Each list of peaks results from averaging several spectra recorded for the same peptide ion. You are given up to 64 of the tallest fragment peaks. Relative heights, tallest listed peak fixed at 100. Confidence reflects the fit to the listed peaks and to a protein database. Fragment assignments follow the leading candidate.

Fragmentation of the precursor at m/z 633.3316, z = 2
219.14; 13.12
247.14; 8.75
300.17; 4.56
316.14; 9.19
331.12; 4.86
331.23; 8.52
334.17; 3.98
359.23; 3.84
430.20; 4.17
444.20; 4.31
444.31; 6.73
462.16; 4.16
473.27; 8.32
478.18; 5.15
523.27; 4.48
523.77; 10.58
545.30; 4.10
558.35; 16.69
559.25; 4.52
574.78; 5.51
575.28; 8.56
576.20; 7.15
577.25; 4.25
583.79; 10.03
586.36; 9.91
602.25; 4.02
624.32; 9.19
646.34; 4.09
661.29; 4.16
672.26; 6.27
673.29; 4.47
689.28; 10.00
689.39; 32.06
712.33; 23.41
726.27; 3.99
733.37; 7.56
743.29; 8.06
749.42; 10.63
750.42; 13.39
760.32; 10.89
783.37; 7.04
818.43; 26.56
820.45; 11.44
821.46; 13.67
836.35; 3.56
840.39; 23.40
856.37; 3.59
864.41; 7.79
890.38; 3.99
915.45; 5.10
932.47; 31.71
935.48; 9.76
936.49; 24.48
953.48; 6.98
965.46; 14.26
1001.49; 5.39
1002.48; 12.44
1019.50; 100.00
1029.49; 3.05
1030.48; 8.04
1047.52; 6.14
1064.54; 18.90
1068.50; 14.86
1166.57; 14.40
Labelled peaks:
ion	m/z
a2	219.14
b2	247.14
internal-SNE	331.12
y3	331.23
b3	334.17
b4-H2O	430.20
y4	444.31
internal-SNEM	462.16
internal-FSNE	478.18
y5	558.35
y10-H2O++	574.78
y10-NH3++	575.28
b5	577.25
y10++	583.79
precursor-H2O++	624.32
y6	689.39
y7	818.43
y8-NH3	915.45
y8	932.47
y9-H2O	1001.49
y9-NH3	1002.48
y9	1019.50
y10	1166.57
Top hit: VFSNEMNIAIK [confident, 99%]
Molecular formula: C56H92N14O17S; Calculated mass: 1264.6486 Da; Explained intensity: 48%; Backbone bonds with an ion: 8 of 10

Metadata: Derived from Zea mays. Fragmentation mode: CID.